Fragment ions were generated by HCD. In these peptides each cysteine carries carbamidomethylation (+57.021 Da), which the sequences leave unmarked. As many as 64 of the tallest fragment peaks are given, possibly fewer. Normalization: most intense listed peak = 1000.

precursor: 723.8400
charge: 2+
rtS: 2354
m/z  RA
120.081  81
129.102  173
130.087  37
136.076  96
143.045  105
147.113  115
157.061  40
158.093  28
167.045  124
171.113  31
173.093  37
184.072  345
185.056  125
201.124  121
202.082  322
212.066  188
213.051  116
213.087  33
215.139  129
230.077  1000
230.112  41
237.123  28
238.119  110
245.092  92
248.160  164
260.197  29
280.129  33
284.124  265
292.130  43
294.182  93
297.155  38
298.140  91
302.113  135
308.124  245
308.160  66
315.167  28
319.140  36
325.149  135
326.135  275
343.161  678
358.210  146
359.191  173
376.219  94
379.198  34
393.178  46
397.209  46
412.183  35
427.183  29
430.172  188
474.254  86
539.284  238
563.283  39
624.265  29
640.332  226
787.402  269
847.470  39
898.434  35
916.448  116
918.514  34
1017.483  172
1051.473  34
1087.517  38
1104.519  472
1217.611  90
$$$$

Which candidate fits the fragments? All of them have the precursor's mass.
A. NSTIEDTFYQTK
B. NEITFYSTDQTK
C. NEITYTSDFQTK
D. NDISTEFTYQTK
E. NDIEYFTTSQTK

Answer: D

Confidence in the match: near certain
Fragment ions:
mz,ion
147.113,y1
248.160,y2
376.219,y3
539.284,y4
640.332,y5
787.402,y6
916.448,y7
1017.483,y8
1104.519,y9
1217.611,y10
230.077,b2
343.161,b3
129.102,y1-H2O
130.087,y1-NH3
358.210,y3-H2O
359.191,y3-NH3
898.434,y7-H2O
212.066,b2-H2O
213.051,b2-NH3
325.149,b3-H2O
326.135,b3-NH3
412.183,b4-H2O
202.082,a2
315.167,a3
201.124,int IS
230.112,int QT
292.130,int YQ
393.178,int TYQ
120.081,immonium F
136.076,immonium Y